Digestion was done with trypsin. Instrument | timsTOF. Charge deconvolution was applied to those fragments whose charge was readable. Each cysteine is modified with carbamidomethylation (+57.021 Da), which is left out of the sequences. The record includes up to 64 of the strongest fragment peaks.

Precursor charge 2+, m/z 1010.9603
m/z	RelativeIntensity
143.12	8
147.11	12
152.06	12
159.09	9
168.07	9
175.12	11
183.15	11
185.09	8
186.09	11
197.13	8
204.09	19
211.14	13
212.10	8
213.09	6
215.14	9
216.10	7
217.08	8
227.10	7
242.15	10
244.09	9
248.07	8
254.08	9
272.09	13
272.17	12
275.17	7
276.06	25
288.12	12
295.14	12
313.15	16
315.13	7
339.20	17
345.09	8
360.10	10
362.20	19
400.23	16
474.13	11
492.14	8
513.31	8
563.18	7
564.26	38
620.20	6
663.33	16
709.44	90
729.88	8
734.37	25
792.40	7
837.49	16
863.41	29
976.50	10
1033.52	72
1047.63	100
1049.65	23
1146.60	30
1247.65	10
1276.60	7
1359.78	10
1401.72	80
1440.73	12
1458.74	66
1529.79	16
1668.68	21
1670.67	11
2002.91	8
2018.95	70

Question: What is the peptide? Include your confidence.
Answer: DCSEAGPGTLGLEAVSDSGAK
Chance of being right: 99%

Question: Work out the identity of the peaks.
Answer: y1 = 147.11, int(TL-H2O) = 197.13, int(GPG) = 212.10, int(TL) = 215.14, int(SGA) = 216.10, int(SE) = 217.08, a2 = 248.07, y3 = 275.17, b2 = 276.06, int(SEA) = 288.12, int(GPGT) = 313.15, b3-H2O = 345.09, y4 = 362.20, b4-H2O = 474.13, b4 = 492.14, b5 = 563.18, y6 = 564.26, b6 = 620.20, y7 = 663.33, y16^2+ = 729.88, y8 = 734.37, y9 = 863.41, y10 = 976.50, y11 = 1033.52, y12 = 1146.60, y13 = 1247.65, y15 = 1401.72, y16-H2O = 1440.73, y16 = 1458.74, y17 = 1529.79

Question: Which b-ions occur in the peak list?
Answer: b2, b4, b5 and b6.

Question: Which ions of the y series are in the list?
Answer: y1, y3, y4, y6, y7, y8, y9, y10, y11, y12, y13, y15, y16 and y17.